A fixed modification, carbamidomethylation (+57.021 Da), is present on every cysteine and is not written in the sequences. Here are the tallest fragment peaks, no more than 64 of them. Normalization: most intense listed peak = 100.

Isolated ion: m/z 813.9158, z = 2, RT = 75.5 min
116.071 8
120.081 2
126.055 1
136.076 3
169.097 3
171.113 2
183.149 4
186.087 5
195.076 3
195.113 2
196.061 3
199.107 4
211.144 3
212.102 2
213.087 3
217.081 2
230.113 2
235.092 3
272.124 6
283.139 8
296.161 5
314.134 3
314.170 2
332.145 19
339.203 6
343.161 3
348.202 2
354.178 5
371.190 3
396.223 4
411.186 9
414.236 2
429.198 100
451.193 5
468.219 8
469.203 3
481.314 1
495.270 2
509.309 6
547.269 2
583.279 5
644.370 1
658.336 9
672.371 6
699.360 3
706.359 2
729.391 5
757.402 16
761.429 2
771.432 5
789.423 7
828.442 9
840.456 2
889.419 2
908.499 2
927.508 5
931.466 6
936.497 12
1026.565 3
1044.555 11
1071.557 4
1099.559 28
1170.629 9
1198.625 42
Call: GDVVAPLHFYVPPTD 99%
Formula: C77H111N17O22 | Explained intensity: 69% | Bonds covered: 8 of 14 | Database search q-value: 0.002 | Protein's organism: Sordaria macrospora | Observed mass: 1625.817 Da | Cleavage: one end was not made by the enzyme | Order not fixed by the main ion series: G1-V3, A5-H8, T14-D15
Assigned peaks:
- immonium F, 120.08
- immonium Y, 136.08
- int. AP, 169.10
- int. VA, 171.11
- int. PL-28, 183.15
- int. PP, 195.11
- int. PT, 199.11
- int. PL, 211.14
- y(2)-18, 217.08
- y(2), 235.09
- b(3), 272.12
- int. PPT, 296.16
- y(3)-18, 314.13
- int. DVV, 314.17
- y(3), 332.15
- int. PLH, 348.20
- b(4), 371.19
- y(4)-18, 411.19
- y(4), 429.20
- int. PLHF, 495.27
- int. HFYV, 547.27
- int. PLHFY, 658.34
- int. PLHFYV, 757.40
- a(8), 761.43
- b(8), 789.42
- a(9), 908.50
- b(9), 936.50
- a(10), 1071.56
- b(10), 1099.56
- a(11), 1170.63
- b(11), 1198.63

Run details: This one is from Sordaria macrospora. The sample: strain: R19027 (wild type); genotype: wild type; genome: PRJNA391581; material: mycelium; time: 7 days; medium: BMM liquid medium; method: trypsin digestion, pH 8. Proteolytic enzyme: trypsin.